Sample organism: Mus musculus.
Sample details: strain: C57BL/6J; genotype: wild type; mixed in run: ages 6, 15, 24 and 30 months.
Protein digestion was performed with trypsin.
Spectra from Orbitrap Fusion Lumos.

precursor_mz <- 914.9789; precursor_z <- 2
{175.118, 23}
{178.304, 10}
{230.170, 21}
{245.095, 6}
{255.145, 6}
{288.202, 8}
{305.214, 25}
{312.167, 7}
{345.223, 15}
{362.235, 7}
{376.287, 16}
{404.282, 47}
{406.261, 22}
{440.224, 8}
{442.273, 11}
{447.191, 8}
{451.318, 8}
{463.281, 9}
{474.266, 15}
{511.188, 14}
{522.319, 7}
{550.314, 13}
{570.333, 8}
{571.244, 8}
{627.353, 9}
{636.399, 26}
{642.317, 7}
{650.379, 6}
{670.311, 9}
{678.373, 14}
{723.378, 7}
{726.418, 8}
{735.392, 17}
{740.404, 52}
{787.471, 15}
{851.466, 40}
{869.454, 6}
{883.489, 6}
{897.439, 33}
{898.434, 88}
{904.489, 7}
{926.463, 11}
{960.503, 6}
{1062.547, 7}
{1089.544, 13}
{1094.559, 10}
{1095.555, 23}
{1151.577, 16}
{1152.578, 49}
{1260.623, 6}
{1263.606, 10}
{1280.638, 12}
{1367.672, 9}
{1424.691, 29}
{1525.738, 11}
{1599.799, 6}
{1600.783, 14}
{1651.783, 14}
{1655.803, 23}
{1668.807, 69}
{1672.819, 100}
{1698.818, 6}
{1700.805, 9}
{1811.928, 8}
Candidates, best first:
  (+304.21)-TGSQGPAGEP(+15.99)GIQGPR - fairly confident
PTMs: a TMTpro tag on the N-terminus and oxidation on P10; Share of listed intensity explained: 26%; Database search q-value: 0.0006; Protein match: Collagen alpha-1(XIX) chain (Col19a1, Q0VF58); Position in protein: 625-640; Observed mass: 1827.943 Da; Stretches of unproven order: P6-A7, I12-P15
Fragment ions: 740.404: y7 | 305.214: cleaved tag | 175.118: y1 | 406.261: b1 | 735.392: b5 | 1151.577: y12 | 678.373: b4 | 1089.544: b9 | 550.314: b3 | 926.463: y9 | 1094.559: y11 | 627.353: y6 | 463.281: b2 | 440.224: y4-NH3 | 570.333: y5 | 522.319: a3 | 723.378: y7-NH3 | 312.167: y3-NH3 | 650.379: a4 | 255.145: y2-NH3 | 869.454: y8 | 960.503: b8